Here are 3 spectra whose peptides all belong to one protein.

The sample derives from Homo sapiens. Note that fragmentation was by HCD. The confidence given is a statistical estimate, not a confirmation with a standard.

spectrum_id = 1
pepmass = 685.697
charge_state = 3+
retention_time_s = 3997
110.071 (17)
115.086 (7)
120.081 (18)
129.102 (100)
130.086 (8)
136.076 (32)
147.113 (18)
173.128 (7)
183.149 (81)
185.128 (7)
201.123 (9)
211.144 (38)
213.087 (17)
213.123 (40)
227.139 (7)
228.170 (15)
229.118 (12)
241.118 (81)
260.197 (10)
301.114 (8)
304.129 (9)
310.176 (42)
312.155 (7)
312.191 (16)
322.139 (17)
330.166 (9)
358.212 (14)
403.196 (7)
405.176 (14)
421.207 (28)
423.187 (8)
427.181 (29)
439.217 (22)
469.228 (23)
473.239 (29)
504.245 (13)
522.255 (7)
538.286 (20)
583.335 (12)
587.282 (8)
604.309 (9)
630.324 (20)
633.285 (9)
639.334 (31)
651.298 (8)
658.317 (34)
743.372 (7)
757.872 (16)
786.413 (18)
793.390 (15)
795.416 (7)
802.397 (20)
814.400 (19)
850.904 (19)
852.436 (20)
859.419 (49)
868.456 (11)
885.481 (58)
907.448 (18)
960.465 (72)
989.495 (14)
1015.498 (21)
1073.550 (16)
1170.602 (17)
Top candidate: VKPLFDGGAPITGYTVEYK (99%)
Marked peaks:
imm. F	120.08
y1-H2O+	129.10
y1-NH3+	130.09
imm. Y	136.08
y1+	147.11
b2-NH3+	211.14
b2+	228.17
internal DGGA	301.11
internal TGY-H2O	304.13
y2+	310.18
internal TVE-H2O	312.16
internal PIT	312.19
internal TGY	322.14
internal TVE	330.17
internal PLF	358.21
y3-H2O+	421.21
internal TGYT	423.19
y3+	439.22
internal PLFD	473.24
y4+	538.29
internal PLFDGG	587.28
y5+	639.33
y6+	802.40
y7+	859.42
b9-NH3+	868.46
b9+	885.48
y8+	960.47
y9+	1073.55
y10+	1170.60

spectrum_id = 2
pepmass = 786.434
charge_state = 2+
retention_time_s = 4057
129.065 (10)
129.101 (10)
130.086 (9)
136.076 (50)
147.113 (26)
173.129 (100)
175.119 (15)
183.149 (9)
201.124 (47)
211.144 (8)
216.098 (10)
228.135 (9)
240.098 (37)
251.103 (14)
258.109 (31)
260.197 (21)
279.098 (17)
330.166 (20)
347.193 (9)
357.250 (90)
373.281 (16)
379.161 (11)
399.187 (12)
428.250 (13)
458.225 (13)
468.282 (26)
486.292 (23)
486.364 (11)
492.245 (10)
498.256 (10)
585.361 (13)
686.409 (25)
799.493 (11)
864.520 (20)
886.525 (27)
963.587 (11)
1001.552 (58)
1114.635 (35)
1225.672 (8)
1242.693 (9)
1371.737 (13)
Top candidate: SIEQIN[Deamidated]SLTVEPLK (90%)
Marked peaks:
y1-H2O+	129.10
y1-NH3+	130.09
y1+	147.11
a2+	173.13
internal PL-CO	183.15
b2+	201.12
internal PL	211.14
internal EQ-H2O	240.10
internal EQ	258.11
y2+	260.20
b3+	330.17
y3+	357.25
b4+	458.23
y4-H2O+	468.28
y4+	486.29
y5+	585.36
y6+	686.41
y7+	799.49
y8+	886.53
y9+	1001.55
y10+	1114.64
y11-NH3+	1225.67
y11+	1242.69
y12+	1371.74

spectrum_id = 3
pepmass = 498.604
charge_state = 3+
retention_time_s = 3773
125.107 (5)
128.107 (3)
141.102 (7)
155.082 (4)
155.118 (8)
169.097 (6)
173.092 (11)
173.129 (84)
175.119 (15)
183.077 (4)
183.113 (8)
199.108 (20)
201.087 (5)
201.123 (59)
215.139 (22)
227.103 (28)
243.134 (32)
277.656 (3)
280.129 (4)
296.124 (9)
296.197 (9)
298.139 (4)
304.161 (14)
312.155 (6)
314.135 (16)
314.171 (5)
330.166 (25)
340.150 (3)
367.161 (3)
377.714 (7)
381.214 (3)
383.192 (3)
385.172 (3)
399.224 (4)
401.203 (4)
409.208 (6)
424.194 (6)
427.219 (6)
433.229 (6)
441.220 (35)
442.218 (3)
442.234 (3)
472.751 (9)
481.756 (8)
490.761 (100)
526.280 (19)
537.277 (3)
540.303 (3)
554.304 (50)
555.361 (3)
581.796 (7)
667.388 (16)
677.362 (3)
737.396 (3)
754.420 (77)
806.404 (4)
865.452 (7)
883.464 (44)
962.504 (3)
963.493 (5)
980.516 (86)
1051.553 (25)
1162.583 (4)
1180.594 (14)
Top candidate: LSLEAPESILHER (99%)
Marked peaks:
internal AP-CO	141.10
internal AP	169.10
internal EA-CO	173.09
a2+	173.13
y1+	175.12
internal EA-H2O	183.08
b2-H2O+	183.11
internal PE-CO	199.11
internal EA	201.09
b2+	201.12
internal LE-CO	215.14
internal PE	227.10
internal LE	243.13
y4++	277.66
internal EAP-H2O	280.13
internal PES-H2O	296.12
b3-H2O+	296.20
internal EAP	298.14
y2+	304.16
internal SLE-H2O	312.16
internal PES	314.14
internal LEA	314.17
internal SLE	330.17
y6++	377.71
internal APES	385.17
internal SLEA	401.20
y3-NH3+	424.19
internal PESI	427.22
y7-H2O++	433.23
y3+	441.22
y7++	442.23
y8-H2O++	481.76
y8++	490.76
y9++	526.28
y4-NH3+	537.28
internal PESIL	540.30
y4+	554.30
y10-H2O++	581.80
y5+	667.39
internal PESILH	677.36
y6-NH3+	737.40
y6+	754.42
y7-H2O+	865.45
y7+	883.46
y8-H2O+	962.50
y8-NH3+	963.49
y8+	980.52
y9+	1051.55
y10-H2O+	1162.58
y10+	1180.59

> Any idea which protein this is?
Titin (TTN, Q8WZ42).